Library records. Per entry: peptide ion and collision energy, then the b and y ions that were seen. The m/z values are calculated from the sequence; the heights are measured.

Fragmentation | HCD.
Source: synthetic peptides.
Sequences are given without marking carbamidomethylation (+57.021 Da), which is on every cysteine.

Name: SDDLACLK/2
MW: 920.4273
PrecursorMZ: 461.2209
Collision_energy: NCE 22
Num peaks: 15
147.113 6 y1
203.066 52 b2
260.197 5 y2
318.093 47 b3
360.191 2 y6^2
417.705 2 y7^2
420.228 18 y3
431.177 9 b4
491.265 70 y4
502.214 3 b5
604.349 30 y5
662.245 1 b6
719.376 100 y6
775.329 1 b7
834.403 12 y7

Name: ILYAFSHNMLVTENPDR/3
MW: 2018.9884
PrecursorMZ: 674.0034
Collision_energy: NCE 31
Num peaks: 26
175.119 24 y1
227.175 49 b2
290.146 2 y2
387.199 28 y3
390.239 4 b3
473.743 4 b8^2
501.242 45 y4
539.263 3 b9^2
630.284 28 y5
663.317 27 y11^2
706.833 14 y12^2
731.332 100 y6
780.367 20 y13^2
815.886 25 y14^2
830.400 73 y7
897.417 78 y15^2
943.484 31 y8
946.478 17 b8
953.959 19 y16^2
1074.525 19 y9
1077.519 32 b9
1188.568 32 y10
1190.603 15 b10
1289.671 3 b11
1325.627 6 y11
1412.659 6 y12

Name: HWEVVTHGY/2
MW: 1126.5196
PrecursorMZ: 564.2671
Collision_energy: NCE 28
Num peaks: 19
182.081 6 y1
239.103 13 y2
324.146 100 b2
338.177 2 y6^2
376.162 59 y3
376.690 2 b6^2
445.219 77 b7^2
453.188 17 b3
473.730 89 b8^2
477.209 39 y4
495.738 7 y8^2
552.257 24 b4
576.278 18 y5
651.325 26 b5
675.346 27 y6
752.373 59 b6
804.389 84 y7
889.432 5 b7
990.468 80 y8

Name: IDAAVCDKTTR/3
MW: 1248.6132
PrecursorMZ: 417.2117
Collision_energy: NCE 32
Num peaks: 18
175.119 18 y1
229.118 17 b2
253.158 2 y4^2
276.167 5 y2
300.155 3 b3
310.672 2 y5^2
371.193 2 b4
377.214 13 y3
390.687 43 y6^2
440.221 41 y7^2
475.740 28 y8^2
505.309 31 y4
511.258 25 y9^2
568.772 24 y10^2
620.336 31 y5
780.367 100 y6
879.435 31 y7
950.472 14 y8

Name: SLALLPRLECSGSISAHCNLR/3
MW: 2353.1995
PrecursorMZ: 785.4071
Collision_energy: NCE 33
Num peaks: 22
175.119 28 y1
201.123 65 b2
272.160 58 b3
288.203 7 y2
350.171 16 y5^2
385.245 12 b4
429.206 7 y7^2
485.748 7 y8^2
562.277 19 y4
699.336 27 y5
770.373 18 y6
802.369 8 y14^2
857.405 48 y7
880.420 8 y15^2
928.946 95 y16^2
970.489 11 y8
976.988 7 b18^2
985.488 54 y17^2
1042.030 74 y18^2
1077.549 100 y19^2
1361.605 7 y12
1384.725 16 b13

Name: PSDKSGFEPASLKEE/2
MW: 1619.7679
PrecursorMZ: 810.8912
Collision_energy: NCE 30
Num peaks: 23
148.060 22 y1
185.092 14 b2
300.119 33 b3
405.198 63 y3
428.214 44 b4
515.246 24 b5
552.254 13 b11^2
605.314 23 y5
608.796 15 b12^2
661.335 12 y12^2
672.843 31 b13^2
718.849 20 y13^2
719.336 35 b7
737.365 76 b14^2
762.365 21 y14^2
773.404 100 y7
848.378 77 b8
902.447 15 y8
1016.468 22 b10
1103.500 25 b11
1106.536 23 y10
1193.568 49 y11
1216.584 45 b12

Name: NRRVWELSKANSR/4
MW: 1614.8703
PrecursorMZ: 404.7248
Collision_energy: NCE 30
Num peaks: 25
175.119 31 y1
214.130 4 b3^2
224.119 4 y4^2
262.151 22 y2
263.664 2 b4^2
271.151 1 b2
288.167 6 y5^2
331.683 6 y6^2
356.704 7 b5^2
376.194 66 y3
388.225 7 y7^2
397.216 3 y10^3
414.235 29 b10^3
421.225 66 b6^2
447.231 100 y4
452.249 2 b11^3
452.746 6 y8^2
477.767 27 b7^2
501.283 7 y12^3
521.283 53 b8^2
545.786 3 y9^2
575.326 9 y5
585.331 42 b9^2
620.849 3 b10^2
662.358 8 y6

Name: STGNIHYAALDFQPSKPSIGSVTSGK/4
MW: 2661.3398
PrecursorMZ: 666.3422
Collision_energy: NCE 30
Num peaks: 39
147.113 4 y1
189.087 17 b2
204.134 6 y2
291.166 9 y3
360.151 1 b4
392.214 12 y4
415.566 6 y13^3
458.220 1 b9^2
466.756 7 y10^2
491.282 3 y5
514.762 1 b10^2
530.803 12 y11^2
572.275 10 b11^2
574.320 3 y12^2
578.314 4 y6
622.846 100 y13^2
635.336 18 y7
686.875 1 y14^2
730.711 6 y21^3
748.420 5 y8
760.409 13 y15^2
817.923 17 y16^2
820.412 3 b24^3
825.427 23 y24^3
835.452 6 y9
844.395 10 b8
859.110 4 y25^3
874.465 4 y17^2
909.983 3 y18^2
915.432 22 b9
932.505 66 y10
945.502 7 y19^2
1027.034 6 y20^2
1028.516 9 b10
1143.543 23 b11
1147.632 3 y12
1244.684 14 y13
1290.611 5 b12
1418.670 1 b13

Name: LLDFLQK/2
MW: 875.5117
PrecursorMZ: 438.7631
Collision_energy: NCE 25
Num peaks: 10
147.113 3 y1
227.175 21 b2
275.171 5 y2
342.202 4 b3
382.221 2 y6^2
388.255 4 y3
489.271 2 b4
535.324 10 y4
650.351 100 y5
763.435 32 y6

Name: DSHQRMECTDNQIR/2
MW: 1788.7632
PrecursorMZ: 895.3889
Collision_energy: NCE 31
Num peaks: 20
175.119 10 y1
340.125 2 b3
468.184 2 b4
530.305 35 y4
624.285 2 b5
645.331 2 y5
661.801 2 y10^2
687.762 4 b11^2
725.830 2 y11^2
751.791 6 b12^2
794.359 4 y12^2
808.333 4 b13^2
837.875 100 y13^2
884.368 4 b7
906.410 6 y7
1035.452 2 y8
1145.446 4 b9
1166.493 5 y9
1260.473 28 b10
1615.659 4 b13

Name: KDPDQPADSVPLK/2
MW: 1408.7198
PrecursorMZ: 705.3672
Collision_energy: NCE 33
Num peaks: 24
147.113 28 y1
244.129 26 b2
260.197 11 y2
357.250 100 y3
413.737 2 y8^2
456.209 11 b4
456.318 4 y4
477.712 2 b9^2
477.766 1 y9^2
543.350 18 y5
583.806 34 y11^2
641.320 5 y12^2
658.377 4 y6
729.414 5 y7
752.357 2 b7
826.467 59 y8
867.384 10 b8
954.525 9 y9
1053.485 30 b10
1069.552 7 y10
1150.537 1 b11
1166.605 38 y11
1263.622 6 b12
1281.632 10 y12

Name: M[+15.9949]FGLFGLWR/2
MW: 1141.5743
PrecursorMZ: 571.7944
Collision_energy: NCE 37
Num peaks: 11
175.119 23 y1
295.111 45 b2
352.133 34 b3
361.198 12 y2
465.217 2 b4
474.282 7 y3
531.304 55 y4
678.372 76 y5
791.456 25 y6
848.478 100 y7
995.546 25 y8

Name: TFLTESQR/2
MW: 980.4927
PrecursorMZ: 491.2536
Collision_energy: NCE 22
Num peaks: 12
175.119 2 y1
249.123 61 b2
303.178 1 y2
362.207 14 b3
367.196 9 y6^2
390.210 8 y3
440.730 4 y7^2
463.255 4 b4
519.252 14 y4
620.300 56 y5
733.384 100 y6
880.452 2 y7

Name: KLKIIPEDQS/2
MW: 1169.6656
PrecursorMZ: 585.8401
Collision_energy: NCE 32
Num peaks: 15
106.050 7 y1
234.108 12 y2
242.186 12 b2
349.135 10 y3
370.281 16 b3
469.289 27 b8^2
483.365 29 b4
533.319 13 b9^2
575.231 89 y5
596.449 100 b5
688.315 14 y6
822.545 19 b7
929.494 5 y8
937.572 31 b8
1065.630 6 b9